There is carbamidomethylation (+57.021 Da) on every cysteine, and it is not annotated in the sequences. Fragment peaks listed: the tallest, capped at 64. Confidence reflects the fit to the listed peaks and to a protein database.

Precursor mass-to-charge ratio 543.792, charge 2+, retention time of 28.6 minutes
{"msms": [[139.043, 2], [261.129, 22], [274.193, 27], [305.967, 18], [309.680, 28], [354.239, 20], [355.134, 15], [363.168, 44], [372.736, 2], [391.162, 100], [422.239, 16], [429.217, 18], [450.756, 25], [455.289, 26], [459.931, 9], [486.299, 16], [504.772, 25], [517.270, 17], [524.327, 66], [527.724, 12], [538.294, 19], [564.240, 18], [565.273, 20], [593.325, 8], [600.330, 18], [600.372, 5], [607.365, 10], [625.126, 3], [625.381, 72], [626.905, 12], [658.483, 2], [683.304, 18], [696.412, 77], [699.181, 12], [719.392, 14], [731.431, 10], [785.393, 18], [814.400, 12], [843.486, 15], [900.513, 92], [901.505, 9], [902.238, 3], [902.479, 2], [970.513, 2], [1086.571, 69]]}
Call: DAGFATHLVR
Confidence: confident, 99%
Other possibilities: none
Modifications: none
Formula: C48H75N15O14
Calculated monoisotopic mass: 1085.5618 Da
Bond coverage: 5 of 9
Precursor neutral mass: 1085.569 Da
Fragment ions:
| m/z | ion |
|---|---|
| 363.168 | a4 |
| 391.162 | b4 |
| 422.239 | y7++ |
| 450.756 | y8++ |
| 524.327 | y4 |
| 607.365 | y5-H2O |
| 625.381 | y5 |
| 696.412 | y6 |
| 843.486 | y7 |
| 900.513 | y8 |
| 1086.571 | precursor |

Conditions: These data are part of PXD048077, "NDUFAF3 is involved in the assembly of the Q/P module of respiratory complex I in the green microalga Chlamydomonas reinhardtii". The sample was prepared from Chlamydomonas reinhardtii. Sample conditions: material: purified mitochondria; extract: immunoprecipitation eluate. Protease used: trypsin. The spectra were recorded on Q Exactive.